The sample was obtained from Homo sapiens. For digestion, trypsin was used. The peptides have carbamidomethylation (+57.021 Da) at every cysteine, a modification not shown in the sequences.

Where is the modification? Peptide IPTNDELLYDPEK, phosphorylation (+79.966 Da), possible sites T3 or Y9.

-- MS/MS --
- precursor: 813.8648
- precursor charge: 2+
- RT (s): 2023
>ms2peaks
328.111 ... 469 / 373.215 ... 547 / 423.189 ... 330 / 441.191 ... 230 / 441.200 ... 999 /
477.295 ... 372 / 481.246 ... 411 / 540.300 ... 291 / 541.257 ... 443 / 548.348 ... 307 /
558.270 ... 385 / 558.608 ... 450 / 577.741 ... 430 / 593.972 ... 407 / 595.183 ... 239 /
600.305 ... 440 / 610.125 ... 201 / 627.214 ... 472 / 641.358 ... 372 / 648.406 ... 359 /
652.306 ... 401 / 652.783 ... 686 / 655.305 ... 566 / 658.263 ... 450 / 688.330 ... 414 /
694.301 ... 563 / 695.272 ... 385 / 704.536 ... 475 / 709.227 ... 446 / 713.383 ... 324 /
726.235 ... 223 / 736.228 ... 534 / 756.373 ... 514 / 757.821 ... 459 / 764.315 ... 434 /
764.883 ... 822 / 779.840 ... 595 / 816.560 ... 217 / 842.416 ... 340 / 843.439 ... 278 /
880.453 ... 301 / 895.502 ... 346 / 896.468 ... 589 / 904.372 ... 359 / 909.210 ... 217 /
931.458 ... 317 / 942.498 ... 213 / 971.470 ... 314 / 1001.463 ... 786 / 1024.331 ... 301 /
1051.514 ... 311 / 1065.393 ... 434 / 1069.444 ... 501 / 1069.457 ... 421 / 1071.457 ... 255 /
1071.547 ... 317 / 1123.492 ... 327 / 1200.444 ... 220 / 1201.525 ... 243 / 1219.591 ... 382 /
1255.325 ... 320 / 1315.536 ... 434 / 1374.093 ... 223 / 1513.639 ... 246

A modification at Y9 accounts for b5 at 541.257, b8 at 896.468 and y10 at 1315.536, whereas one at T3 does not. Position of the modification: Y9. Written out: IPTNDELLY[Phospho]DPEK.

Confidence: very likely, 90%
Peak annotations: y10 = 1315.536, y12 = 1513.639, b5 = 541.257, b8 = 896.468, y8-NH3 = 1069.444, prec-H3PO4²⁺ = 764.883